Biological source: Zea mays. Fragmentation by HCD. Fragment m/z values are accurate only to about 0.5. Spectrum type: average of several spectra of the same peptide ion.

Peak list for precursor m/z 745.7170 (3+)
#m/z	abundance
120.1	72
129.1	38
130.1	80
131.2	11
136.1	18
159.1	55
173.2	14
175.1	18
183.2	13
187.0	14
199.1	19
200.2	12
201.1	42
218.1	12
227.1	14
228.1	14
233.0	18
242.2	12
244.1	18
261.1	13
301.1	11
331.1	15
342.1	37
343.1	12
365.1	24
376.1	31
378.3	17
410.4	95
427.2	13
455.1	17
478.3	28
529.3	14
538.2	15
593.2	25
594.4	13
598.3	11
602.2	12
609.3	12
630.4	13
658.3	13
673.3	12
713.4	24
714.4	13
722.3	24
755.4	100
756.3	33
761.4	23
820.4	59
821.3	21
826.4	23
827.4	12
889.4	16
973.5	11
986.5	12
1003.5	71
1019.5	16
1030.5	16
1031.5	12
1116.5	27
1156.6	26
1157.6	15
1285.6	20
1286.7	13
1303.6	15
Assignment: IKENIDIFGWSIPEDLM[+15.9949]AK
Probability correct: 0.99
Alternative assignments: none in contention
Elemental formula: C102H159N23O31S | Calculated mass: 2234.1293 Da | Residues whose order the peaks leave open: I1-K2, E3-I5, A18-K19
Fragment matches:
Imm-F: 120.1
y1-H2O: 129.1
Imm-W: 159.1
y3^2: 183.2
y2-NH3: 201.1
y2: 218.1
b2: 242.2
y3: 365.1
y7^2: 410.4
y4: 478.3
y5: 593.2
b5: 598.3
b10^2: 609.3
b6: 713.4
b6 iso1: 714.4
y6: 722.3
b7: 826.4
b7 iso1: 827.4
b8: 973.5
y9: 1019.5
b9: 1030.5
b9 iso1: 1031.5
b11-H2O: 1285.6
b11-H2O iso1: 1286.7
b11: 1303.6